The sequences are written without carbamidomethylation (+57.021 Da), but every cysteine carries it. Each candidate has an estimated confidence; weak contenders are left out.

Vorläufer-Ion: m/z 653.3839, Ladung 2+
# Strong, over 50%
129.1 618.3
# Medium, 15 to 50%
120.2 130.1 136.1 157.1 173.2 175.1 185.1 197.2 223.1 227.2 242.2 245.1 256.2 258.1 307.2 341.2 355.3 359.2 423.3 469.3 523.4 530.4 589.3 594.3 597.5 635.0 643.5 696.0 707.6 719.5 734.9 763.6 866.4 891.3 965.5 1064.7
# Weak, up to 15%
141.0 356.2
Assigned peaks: 120.2 = imm F; 129.1 = y1-H2O; 242.2 = b2; 307.2 = y2; 341.2 = b3; 423.3 = b4-NH3; 618.3 = y5; 719.5 = y6; 866.4 = y7; 965.5 = y8; 1064.7 = y9
Proposed sequence: IKVVFTPTICK
ID confidence: firm
Close rivals: none in contention
Monoisotopic mass: 1304.7526 Da
Error: +0.5 ppm
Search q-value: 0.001
Protein: Latent-transforming growth factor beta-binding protein 2 (Ltbp2, O08999)
Observed mass: 1304.753 Da
Residues the ladder does not order: I1-K2, P7-I9, C10-K11

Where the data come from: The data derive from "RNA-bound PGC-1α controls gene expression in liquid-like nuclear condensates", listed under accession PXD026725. Sampled organism(s): Mus musculus. The study asks how the C-terminal domain of the transcriptional coactivator PGC-1α binds RNA and assembles protein complexes in muscle cells. Recombinant His-tagged PGC-1α CTD was used to pull down interacting proteins from C2C12 myotube nuclear extracts, with or without RNase treatment, against no-bait controls; TMT proteomics was also performed. Proteolysis: trypsin. Fragment masses are of low resolution, good to about 0.5 m/z.